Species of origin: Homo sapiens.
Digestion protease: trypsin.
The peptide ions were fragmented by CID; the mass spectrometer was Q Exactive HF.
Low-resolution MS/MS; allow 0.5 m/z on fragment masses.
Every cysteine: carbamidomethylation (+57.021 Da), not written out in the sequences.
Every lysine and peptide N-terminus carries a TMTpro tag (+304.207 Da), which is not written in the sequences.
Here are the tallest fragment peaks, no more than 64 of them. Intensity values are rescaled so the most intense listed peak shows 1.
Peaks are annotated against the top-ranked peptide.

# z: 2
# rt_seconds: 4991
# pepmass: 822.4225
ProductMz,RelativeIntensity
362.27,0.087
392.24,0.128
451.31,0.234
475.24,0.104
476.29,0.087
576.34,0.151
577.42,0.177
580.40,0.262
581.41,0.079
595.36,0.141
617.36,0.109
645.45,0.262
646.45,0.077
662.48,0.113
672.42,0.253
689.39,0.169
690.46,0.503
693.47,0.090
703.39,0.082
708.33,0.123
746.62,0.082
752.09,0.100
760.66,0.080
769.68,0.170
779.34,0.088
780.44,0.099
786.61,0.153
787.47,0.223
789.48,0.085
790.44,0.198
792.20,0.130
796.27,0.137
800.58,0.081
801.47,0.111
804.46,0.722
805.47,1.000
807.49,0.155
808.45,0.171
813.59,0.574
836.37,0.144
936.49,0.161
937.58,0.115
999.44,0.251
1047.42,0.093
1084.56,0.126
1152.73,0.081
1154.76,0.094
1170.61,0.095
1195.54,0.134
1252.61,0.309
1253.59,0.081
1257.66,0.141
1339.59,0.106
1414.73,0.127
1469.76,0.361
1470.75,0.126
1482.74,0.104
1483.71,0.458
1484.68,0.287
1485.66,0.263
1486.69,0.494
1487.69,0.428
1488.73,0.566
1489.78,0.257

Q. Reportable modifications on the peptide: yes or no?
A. Modifications to report: none.

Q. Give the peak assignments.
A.
* 708.33 = y6
* 779.34 = y7
* 836.37 = y8
* 999.44 = y9
* 1195.54 = y11
* 1252.61 = y12
* 392.24 = b1
* 645.45 = b4
* 808.45 = b5
* 936.49 = b7
* 1170.61 = b9
* 1257.66 = b10
* 1469.76 = b12
* 790.44 = b5-H2O
* 617.36 = a4
* 780.44 = a5
* 813.59 = prec-H2O++
* 646.45 = b4 13C
* 937.58 = b7 13C
* 1253.59 = y12 13C
* 1470.75 = b12 13C

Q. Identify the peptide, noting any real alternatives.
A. SGPVYGASFSPDR, probability 99%

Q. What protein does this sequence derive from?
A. Transcription initiation factor TFIID subunit 5 (TAF5, Q15542), residues 543 to 555.